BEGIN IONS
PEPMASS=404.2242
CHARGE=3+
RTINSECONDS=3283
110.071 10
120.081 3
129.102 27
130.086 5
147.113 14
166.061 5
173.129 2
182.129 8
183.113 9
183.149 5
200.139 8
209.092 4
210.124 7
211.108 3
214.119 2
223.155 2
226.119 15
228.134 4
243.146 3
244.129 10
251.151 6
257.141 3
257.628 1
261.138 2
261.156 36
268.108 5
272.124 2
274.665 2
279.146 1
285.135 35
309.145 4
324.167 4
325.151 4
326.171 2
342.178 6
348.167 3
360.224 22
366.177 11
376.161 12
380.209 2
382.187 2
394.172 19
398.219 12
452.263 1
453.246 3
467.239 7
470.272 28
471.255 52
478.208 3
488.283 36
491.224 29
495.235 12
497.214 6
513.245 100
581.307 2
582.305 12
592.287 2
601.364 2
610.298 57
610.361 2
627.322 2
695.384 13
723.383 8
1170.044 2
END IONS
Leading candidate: FHLDPIQVNK
How sure: very strong, 99%
Theoretical neutral mass: 1209.6506 Da; Error: +0.1 ppm; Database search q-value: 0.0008; Precursor neutral mass: 1209.651 Da; Specificity: one end was not made by the enzyme; Residues the ladder does not order: F1-H2
Peak labels: 147.113 (y1), 261.156 (y2), 360.224 (y3), 488.283 (y4), 601.364 (y5), 285.135 (b2), 398.219 (b3), 513.245 (b4), 610.298 (b5), 723.383 (b6), 129.102 (y1-H2O), 130.086 (y1-NH3), 243.146 (y2-H2O), 244.129 (y2-NH3), 470.272 (y4-H2O), 471.255 (y4-NH3), 380.209 (b3-H2O), 495.235 (b4-H2O), 592.287 (b5-H2O), 257.141 (a2), 582.305 (a5), 695.384 (a6), 200.139 (int. QV-CO), 214.119 (int. VN), 223.155 (int. HL-CO), 228.134 (int. QV), 251.151 (int. HL), 326.171 (int. LDP), 342.178 (int. QVN), 366.177 (int. HLD), 110.071 (H immonium), 120.081 (F immonium)

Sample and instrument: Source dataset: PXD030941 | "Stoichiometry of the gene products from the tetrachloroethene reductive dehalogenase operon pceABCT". For digestion, trypsin was used. Which instrument? Orbitrap Exploris 480.